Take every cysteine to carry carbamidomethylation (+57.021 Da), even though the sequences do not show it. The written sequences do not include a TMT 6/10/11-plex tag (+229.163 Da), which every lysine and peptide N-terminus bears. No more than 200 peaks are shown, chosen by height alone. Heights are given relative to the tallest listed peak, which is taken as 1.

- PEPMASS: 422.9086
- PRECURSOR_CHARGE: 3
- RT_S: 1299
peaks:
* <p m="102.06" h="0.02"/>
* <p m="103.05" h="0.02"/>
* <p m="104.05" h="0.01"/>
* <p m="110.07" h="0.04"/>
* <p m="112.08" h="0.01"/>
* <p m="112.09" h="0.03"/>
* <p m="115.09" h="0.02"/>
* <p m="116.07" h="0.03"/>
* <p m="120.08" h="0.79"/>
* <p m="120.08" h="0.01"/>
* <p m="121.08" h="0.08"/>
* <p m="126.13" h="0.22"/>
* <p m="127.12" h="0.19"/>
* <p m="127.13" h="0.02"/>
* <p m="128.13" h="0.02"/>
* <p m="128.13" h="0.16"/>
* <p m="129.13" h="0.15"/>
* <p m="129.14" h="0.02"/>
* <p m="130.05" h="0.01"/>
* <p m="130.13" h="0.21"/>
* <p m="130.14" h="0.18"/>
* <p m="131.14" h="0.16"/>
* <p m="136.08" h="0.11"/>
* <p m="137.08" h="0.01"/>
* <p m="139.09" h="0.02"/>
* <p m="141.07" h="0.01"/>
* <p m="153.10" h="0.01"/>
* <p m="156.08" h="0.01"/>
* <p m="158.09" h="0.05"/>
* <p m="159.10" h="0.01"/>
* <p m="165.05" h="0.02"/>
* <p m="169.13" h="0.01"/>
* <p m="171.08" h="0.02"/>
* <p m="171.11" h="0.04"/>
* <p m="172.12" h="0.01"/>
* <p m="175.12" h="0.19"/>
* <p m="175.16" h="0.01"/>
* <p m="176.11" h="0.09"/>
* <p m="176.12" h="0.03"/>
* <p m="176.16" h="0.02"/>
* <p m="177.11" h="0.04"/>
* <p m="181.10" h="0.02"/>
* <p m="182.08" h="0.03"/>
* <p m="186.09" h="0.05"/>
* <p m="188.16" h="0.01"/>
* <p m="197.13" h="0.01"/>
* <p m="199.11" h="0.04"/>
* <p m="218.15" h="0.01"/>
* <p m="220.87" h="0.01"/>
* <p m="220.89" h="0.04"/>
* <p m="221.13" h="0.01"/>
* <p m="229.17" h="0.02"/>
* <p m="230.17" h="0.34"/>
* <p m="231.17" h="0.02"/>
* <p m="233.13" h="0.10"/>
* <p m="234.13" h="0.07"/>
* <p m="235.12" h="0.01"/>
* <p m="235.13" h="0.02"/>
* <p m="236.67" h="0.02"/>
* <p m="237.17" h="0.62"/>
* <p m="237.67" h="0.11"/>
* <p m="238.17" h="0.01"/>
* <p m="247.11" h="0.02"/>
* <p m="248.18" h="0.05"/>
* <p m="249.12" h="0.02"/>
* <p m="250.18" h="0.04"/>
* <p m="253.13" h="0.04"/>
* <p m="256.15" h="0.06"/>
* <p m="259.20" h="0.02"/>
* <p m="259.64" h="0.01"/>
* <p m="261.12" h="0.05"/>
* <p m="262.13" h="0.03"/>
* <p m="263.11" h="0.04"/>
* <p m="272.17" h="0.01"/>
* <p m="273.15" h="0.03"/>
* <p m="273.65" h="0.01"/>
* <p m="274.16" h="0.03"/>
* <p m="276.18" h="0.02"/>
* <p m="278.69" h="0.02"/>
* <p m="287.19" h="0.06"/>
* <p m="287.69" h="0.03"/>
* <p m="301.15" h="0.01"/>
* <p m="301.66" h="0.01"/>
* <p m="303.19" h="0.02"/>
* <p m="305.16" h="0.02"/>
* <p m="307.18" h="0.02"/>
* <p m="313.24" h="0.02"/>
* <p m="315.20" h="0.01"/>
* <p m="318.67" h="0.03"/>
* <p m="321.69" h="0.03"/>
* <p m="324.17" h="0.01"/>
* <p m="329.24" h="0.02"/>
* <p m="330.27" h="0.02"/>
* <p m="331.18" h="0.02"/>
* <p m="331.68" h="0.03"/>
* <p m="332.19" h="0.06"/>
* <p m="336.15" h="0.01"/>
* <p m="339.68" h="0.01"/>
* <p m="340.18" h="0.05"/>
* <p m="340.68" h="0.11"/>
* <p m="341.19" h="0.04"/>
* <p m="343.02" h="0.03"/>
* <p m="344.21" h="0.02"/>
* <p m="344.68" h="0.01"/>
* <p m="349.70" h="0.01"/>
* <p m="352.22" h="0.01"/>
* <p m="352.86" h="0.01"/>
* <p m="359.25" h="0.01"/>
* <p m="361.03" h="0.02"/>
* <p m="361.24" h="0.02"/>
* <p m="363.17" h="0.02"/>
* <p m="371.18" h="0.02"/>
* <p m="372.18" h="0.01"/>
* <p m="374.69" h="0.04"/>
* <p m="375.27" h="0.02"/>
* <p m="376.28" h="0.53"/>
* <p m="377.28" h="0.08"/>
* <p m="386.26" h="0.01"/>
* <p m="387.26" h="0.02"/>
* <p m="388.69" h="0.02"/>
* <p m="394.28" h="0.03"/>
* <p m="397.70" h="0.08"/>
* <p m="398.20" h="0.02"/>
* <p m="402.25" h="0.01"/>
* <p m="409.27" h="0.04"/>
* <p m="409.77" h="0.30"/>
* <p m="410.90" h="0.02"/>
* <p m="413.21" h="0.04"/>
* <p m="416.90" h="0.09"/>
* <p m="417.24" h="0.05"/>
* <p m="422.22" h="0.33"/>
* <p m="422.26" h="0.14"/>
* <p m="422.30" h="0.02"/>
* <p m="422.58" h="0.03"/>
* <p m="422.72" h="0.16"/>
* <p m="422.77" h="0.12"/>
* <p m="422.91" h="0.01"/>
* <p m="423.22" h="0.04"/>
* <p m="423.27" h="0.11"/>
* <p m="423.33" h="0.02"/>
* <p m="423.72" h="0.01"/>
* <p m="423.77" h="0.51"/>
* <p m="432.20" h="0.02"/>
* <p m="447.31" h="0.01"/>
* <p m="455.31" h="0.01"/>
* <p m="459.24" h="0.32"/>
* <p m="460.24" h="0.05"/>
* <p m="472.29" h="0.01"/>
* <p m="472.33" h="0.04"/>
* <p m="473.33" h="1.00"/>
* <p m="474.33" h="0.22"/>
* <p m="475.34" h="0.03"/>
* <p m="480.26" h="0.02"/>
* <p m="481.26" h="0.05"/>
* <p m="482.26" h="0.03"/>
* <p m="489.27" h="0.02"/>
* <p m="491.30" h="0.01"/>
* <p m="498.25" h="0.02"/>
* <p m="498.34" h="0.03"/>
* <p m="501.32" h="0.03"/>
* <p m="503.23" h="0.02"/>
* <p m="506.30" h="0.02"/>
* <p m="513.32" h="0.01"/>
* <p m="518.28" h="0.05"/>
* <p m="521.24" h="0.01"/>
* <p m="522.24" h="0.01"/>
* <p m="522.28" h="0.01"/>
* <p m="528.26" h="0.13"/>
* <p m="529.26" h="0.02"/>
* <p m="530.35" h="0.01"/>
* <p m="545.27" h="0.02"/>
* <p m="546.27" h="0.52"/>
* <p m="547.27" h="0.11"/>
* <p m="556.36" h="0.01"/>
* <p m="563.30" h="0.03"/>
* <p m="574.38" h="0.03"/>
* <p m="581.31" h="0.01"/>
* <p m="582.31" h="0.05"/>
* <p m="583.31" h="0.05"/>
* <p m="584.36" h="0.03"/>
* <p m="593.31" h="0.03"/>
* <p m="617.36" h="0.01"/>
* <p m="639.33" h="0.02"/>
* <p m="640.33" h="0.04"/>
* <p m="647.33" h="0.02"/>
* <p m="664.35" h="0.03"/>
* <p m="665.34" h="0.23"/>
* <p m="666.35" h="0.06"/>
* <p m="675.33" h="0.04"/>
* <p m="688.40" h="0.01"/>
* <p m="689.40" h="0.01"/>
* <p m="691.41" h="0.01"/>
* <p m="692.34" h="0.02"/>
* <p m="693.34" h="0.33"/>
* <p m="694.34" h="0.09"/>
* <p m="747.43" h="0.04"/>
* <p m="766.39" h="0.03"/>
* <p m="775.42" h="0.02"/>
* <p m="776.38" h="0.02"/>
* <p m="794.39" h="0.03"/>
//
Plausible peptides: {"GGDSFTPK": "99%"}
Theoretical neutral mass: 1265.7021 Da
Share of listed intensity explained: 58%
Bonds covered: 7 of 7
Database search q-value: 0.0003
Protein match: diguanylate cyclase (DQK91_20835, A0A6P1ZAX4)
Position in protein: 255-262
Observed mass: 1265.704 Da
Residues whose order the peaks leave open: none
Fragment annotation: Imm-F = 120.08; Imm-F isotope = 121.08; tag reporter = 126.13; tag reporter = 127.12; tag reporter = 127.13; tag reporter = 128.13; tag reporter = 128.13; tag reporter = 129.13; tag reporter = 129.14; tag reporter = 130.13; tag reporter = 130.14; tag reporter = 131.14; internal TP-CO = 171.11; internal TP-CO isotope = 172.12; internal TP-H2O = 181.10; internal TP = 199.11; internal FT-CO = 221.13; tag ion = 230.17; tag ion isotope = 231.17; y2 2+ = 237.17; y2 2+ isotope = 237.67; y2 2+ 2nd isotope = 238.17; internal FT = 249.12; a1 = 259.20; y3-H2O 2+ = 278.69; b1 = 287.19; internal SFT = 336.15; b2 = 344.21; y4-H2O 2+ = 352.22; y1-NH3 = 359.25; y1 = 376.28; y1 isotope = 377.28; precursor-H2O 3+ = 416.90; precursor-H2O 3+ isotope = 417.24; y2-H2O = 455.31; b3 = 459.24; b3 isotope = 460.24; y2 = 473.33; y2 isotope = 474.33; y2 2nd isotope = 475.34; a4 = 518.28; b4-H2O = 528.26; b4-H2O isotope = 529.26; b4 = 546.27; b4 isotope = 547.27; y3-H2O = 556.36; y3 = 574.38; a5 = 665.34; a5 isotope = 666.35; b5-H2O = 675.33; b5 = 693.34; b5 isotope = 694.34; a6 = 766.39; b6-H2O = 776.38; b6 = 794.39

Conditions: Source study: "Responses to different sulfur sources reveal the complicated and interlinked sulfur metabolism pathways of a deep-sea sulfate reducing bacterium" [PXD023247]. organism=Oceanidesulfovibrio marinus. Experimental condition: run type: fraction series; strain: CS1; material: cells. Cleaved with trypsin. Instrument: Q Exactive Plus, HCD.